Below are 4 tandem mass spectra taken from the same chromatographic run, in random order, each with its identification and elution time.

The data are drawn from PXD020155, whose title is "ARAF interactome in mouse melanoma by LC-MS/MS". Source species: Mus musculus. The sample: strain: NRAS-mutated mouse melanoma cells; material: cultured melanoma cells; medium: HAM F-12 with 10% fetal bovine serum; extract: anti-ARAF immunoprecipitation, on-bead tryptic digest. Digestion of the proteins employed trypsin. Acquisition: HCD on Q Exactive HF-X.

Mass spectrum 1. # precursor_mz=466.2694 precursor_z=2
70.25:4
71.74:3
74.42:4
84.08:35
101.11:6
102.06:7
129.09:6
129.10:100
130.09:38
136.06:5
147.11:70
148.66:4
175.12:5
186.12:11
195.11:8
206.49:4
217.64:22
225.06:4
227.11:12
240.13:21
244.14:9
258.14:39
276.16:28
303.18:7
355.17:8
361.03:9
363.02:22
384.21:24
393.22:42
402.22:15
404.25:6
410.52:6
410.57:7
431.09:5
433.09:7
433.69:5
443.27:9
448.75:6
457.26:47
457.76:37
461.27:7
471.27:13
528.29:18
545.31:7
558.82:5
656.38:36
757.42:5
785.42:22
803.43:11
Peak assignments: 147.11: y1+ | 276.16: y2+ | 404.25: y3+ | 461.27: y4+ | 244.14: b2+ | 471.27: b4+ | 528.29: b5+ | 656.38: b6+ | 785.42: b7+ | 393.22: b7++ | 129.10: y1-H2O+ | 130.09: y1-NH3+ | 258.14: y2-H2O+ | 227.11: b2-NH3+ | 355.17: b3-NH3+ | 384.21: b7-H2O++ | 443.27: a4+ | 457.26: parent-H2O++ | 457.76: parent-NH3++ | 186.12: GK internal | 84.08: immonium K-NH3 | 101.11: immonium K | 102.06: immonium E
First choice: SRQVGKEK
Estimated confidence: 95%
Recorded at 15.1 min

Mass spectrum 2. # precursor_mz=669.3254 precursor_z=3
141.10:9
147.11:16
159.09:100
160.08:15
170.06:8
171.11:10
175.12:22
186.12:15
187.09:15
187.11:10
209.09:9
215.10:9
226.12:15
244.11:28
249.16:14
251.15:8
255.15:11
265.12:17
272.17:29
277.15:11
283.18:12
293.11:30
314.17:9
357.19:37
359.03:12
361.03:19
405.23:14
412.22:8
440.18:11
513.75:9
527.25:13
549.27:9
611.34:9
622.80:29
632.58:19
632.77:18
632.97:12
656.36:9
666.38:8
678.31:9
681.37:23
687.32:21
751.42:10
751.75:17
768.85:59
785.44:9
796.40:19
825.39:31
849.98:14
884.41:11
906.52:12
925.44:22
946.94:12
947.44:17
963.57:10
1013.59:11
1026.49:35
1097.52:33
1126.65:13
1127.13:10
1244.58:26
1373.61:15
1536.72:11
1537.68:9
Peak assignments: 147.11: y1+ | 681.37: y5+ | 796.40: y6+ | 925.44: y7+ | 1026.49: y8+ | 513.75: y8++ | 1097.52: y9+ | 549.27: y9++ | 1244.58: y10+ | 622.80: y10++ | 687.32: y11++ | 768.85: y12++ | 825.39: y13++ | 946.94: y15++ | 171.11: b2+ | 357.19: b3+ | 678.31: y11-H2O++ | 244.11: GW internal | 249.16: IY-CO internal | 265.12: YE-CO internal | 277.15: IY internal | 293.11: YE internal | 440.18: YEF internal | 159.09: immonium W | 947.44: y15++ M+1
First choice: LGWIYEFATEDSQRYK
Estimated confidence: 99%
Recorded at 71.4 min

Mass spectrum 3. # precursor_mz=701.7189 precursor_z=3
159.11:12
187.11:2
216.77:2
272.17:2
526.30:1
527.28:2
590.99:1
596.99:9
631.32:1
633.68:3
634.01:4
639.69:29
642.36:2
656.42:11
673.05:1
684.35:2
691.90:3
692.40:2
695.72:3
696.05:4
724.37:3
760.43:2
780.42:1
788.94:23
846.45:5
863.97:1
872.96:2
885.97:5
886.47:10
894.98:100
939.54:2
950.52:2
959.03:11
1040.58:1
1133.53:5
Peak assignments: 272.17: y2+ | 656.42: y5+ | 939.54: y8+ | 1040.58: y9+ | 642.36: y11++ | 691.90: y12++ | 760.43: y13++ | 788.94: y14++ | 846.45: y15++ | 894.98: y16++ | 596.99: y16+++ | 959.03: y17++ | 639.69: y17+++ | 187.11: b2+ | 527.28: b5+ | 724.37: b14++ | 780.42: y14-NH3++ | 885.97: y16-H2O++ | 886.47: y16-NH3++ | 950.52: y17-NH3++ | 159.11: a2+ | 695.72: parent-H2O+++ | 696.05: parent-NH3+++
First choice: SVKPDGHVSRTPADQKKPR
Estimated confidence: 99%
Recorded at 17.7 min

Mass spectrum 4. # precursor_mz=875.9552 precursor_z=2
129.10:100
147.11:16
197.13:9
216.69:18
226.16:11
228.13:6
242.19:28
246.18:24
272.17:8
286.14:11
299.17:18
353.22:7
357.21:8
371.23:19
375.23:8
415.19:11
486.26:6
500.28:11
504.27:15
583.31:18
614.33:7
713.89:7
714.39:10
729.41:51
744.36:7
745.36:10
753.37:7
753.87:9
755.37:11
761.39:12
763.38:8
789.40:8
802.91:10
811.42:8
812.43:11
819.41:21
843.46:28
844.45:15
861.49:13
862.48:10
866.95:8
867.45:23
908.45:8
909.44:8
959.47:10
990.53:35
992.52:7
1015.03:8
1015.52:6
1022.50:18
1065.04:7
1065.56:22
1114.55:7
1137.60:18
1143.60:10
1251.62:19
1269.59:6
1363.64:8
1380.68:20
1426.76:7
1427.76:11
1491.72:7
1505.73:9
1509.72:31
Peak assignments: 147.11: y1+ | 246.18: y2+ | 375.23: y3+ | 504.27: y4+ | 729.41: y6+ | 843.46: y7+ | 990.53: y8+ | 1137.60: y9+ | 1251.62: y10+ | 1380.68: y11+ | 1509.72: y12+ | 755.37: y12++ | 819.41: y13++ | 242.19: b2+ | 371.23: b3+ | 500.28: b4+ | 614.33: b5+ | 761.39: b6+ | 908.45: b7+ | 1022.50: b8+ | 1505.73: b12+ | 753.37: b12++ | 802.91: b13++ | 129.10: y1-H2O+ | 357.21: y3-H2O+ | 486.26: y4-H2O+ | 1363.64: y11-NH3+ | 1491.72: y12-H2O+ | 353.22: b3-H2O+ | 744.36: b6-NH3+ | 866.95: parent-H2O++ | 867.45: parent-NH3++ | 226.16: PK internal | 583.31: PKEEV internal | 753.87: b12++ M+1
First choice: LKEENFFNPKEEVK
Estimated confidence: 99%
Recorded at 40.6 min